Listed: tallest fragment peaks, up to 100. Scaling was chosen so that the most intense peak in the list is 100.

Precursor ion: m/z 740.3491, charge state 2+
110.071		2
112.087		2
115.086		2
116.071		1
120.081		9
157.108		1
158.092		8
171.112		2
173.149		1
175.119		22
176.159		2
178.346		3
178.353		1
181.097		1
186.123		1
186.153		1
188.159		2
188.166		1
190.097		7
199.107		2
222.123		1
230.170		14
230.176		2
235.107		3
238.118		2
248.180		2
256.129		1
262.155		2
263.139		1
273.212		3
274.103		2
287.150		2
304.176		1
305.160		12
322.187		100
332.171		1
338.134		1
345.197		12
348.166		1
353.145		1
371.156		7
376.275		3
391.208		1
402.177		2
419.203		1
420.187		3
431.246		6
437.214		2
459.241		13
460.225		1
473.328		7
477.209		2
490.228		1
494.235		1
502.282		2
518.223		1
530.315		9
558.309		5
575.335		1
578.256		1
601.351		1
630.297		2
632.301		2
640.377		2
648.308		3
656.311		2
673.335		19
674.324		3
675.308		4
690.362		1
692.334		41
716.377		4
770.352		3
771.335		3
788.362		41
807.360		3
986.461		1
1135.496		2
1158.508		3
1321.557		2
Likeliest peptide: [TMT6plex]-DNVDDPTGN[Deamidated]FR
Match confidence: 0.99
Alternatives: none close
Modified residues: a TMT 6/10/11-plex tag on the N-terminus and deamidation on N9
Chemical formula: C59[13C]4H95N16[15N]O24
Monoisotopic mass: 1478.6840 Da
Precursor mass error: -0.3 ppm
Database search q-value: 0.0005
Measured neutral mass: 1478.684 Da
Explained peaks: immonium R-NH3 (112.087), immonium F (120.081), y_1-H2O (157.108), y_1-NH3 (158.092), int PT-CO (171.112), y_1 (175.119), int PT-H2O (181.097), int PT (199.107), tag ion (230.170), int PTG-H2O (238.118), int PTG (256.129), int TGN[Deamidated] (274.103), y_2-H2O (304.176), y_2-NH3 (305.160), y_2 (322.187), b_1 (345.197), int DPTG (371.156), y_3-H2O (419.203), y_3-NH3 (420.187), a_2 (431.246), y_3 (437.214), b_2 (459.241), y_4-NH3 (477.209), y_4 (494.235), int PTGN[Deamidated]F (518.223), a_3 (530.315), b_3 (558.309), y_5-NH3 (578.256), b_4-NH3 (656.311), b_4 (673.335), y_6-H2O (674.324), y_6-NH3 (675.308), y_6 (692.334), b_5-H2O (770.352), b_5-NH3 (771.335), b_5 (788.362), y_7 (807.360), b_7 (986.461), y_10 (1135.496), b_9 (1158.508)

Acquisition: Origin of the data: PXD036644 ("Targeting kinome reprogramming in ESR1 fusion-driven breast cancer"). Species in the dataset: Homo sapiens and Mus musculus. The sample: material: patient-derived xenograft tumor; clinical group: ER-positive breast cancer; fraction: 04. Peptides were generated by digestion with trypsin. Fragmentation was carried out by HCD, with LTQ Orbitrap as the instrument.